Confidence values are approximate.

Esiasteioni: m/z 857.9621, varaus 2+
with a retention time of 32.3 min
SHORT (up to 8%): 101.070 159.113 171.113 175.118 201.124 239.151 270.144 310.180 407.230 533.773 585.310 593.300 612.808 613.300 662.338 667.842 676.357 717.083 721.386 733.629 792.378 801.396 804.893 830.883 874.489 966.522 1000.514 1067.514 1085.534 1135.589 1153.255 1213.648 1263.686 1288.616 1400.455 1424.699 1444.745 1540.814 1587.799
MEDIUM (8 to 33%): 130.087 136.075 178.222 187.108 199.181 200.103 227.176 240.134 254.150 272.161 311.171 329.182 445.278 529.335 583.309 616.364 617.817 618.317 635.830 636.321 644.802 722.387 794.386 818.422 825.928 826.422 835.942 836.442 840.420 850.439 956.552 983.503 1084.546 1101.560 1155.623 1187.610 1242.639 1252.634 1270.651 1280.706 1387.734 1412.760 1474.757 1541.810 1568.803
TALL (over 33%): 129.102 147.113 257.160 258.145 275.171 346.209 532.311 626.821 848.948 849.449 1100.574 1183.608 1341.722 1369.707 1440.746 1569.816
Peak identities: y1+ = 147.113, y2+ = 275.171, y3+ = 346.209, y4+ = 445.278, y5+ = 532.311, y9+ = 966.522, y12+ = 1280.706, y13++ = 722.387, b3+ = 272.161, b6+ = 593.300, b8+ = 836.442, b9+ = 983.503, b10+ = 1084.546, b11+ = 1183.608, b12+ = 1270.651, b12++ = 635.830, b13+ = 1369.707, b14+ = 1440.746, b15+ = 1568.803, y1-H2O+ = 129.102, y1-NH3+ = 130.087, y2-H2O+ = 257.160, y2-NH3+ = 258.145, y3-NH3+ = 329.182, y12-NH3+ = 1263.686, b3-H2O+ = 254.150, b8-H2O+ = 818.422, b10-NH3+ = 1067.514, b10-H2O++ = 533.773, b11-H2O++ = 583.309, b12-H2O+ = 1252.634, b12-H2O++ = 626.821, b13-H2O++ = 676.357, a11+ = 1155.623, a13+ = 1341.722, a14+ = 1412.760, a15+ = 1540.814, precursor-H2O++ = 848.948, precursor-NH3++ = 849.449, VS-CO internal = 159.113, VA internal = 171.113, VS internal = 187.108, AQ internal = 200.103, TV internal = 201.124, immonium Q = 101.070, immonium Y = 136.075, a15+ iso1 = 1541.810, b15+ iso1 = 1569.816
Interpretation: GTLYGTRSFTVSVAQK (firm)
Mods: none | Mass error: +2.7 ppm | Order taken from the database: G1-L3, G5-T6

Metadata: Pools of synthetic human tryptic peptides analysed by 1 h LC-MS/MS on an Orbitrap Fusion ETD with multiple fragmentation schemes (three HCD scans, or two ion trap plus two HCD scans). Conditions of this sample: run type: standard. Fragment ions were generated by HCD. These are synthetic peptides, not a digest.